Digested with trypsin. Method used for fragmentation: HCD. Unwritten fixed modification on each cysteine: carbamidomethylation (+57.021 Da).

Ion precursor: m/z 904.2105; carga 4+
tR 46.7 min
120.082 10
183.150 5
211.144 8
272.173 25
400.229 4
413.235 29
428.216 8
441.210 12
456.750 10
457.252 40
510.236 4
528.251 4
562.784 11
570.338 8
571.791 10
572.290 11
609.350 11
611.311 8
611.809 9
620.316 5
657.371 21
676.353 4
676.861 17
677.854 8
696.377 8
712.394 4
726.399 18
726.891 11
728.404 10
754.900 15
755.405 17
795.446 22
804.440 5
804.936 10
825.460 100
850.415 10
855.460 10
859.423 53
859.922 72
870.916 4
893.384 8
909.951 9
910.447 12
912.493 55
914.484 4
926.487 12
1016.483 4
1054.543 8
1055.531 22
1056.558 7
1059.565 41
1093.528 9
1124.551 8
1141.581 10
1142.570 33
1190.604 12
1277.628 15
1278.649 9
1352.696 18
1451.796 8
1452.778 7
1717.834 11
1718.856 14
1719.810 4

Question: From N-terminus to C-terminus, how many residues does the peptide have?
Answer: A total of 35 residues.

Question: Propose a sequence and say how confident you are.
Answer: RQPNISVMQ(deam)SPLVGVTSTPGTGQSMFSPASIGQPR, 0.99

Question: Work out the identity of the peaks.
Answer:
ion	m/z
y8	825.46
y17^2+ isotope	859.92
y9	912.49
y17^2+	859.42
y10	1059.57
y4	457.25
b10	1142.57
y8^2+	413.24
y2	272.17
b7	795.45
b9	1055.53
y6	657.37
b13^2+	726.40
b12	1352.70
b12^2+	676.86
b14^2+ isotope	755.41
b14^2+	754.90
y12	1277.63
y18^2+ isotope	910.45
int. PGTGQ	441.21
y11	1190.60
b8	926.49
y17	1717.83
b10-H2O^2+	562.78
b5	609.35
b10^2+ isotope	572.29
b10^2+	571.79
F immonium	120.08
y17-H2O^2+	850.42
y7	728.40
y9^2+	456.75
b11-NH3^2+	611.81
y18^2+	909.95
b11-H2O^2+	611.31
b6	696.38
b10-H2O	1124.55
y5	570.34
int. PL	211.14
b13	1451.80
b15^2+	804.44
b11^2+	620.32
int. PL-CO	183.15
y3	400.23

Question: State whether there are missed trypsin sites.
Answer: After R1; 1 in total.

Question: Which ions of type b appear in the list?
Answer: b5, b6, b7, b8, b9, b10, b11, b12, b13, b14 and b15.

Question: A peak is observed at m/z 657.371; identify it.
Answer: The ion y6 accounts for m/z 657.371: the last 6 residues (SIGQPR), charge 1+.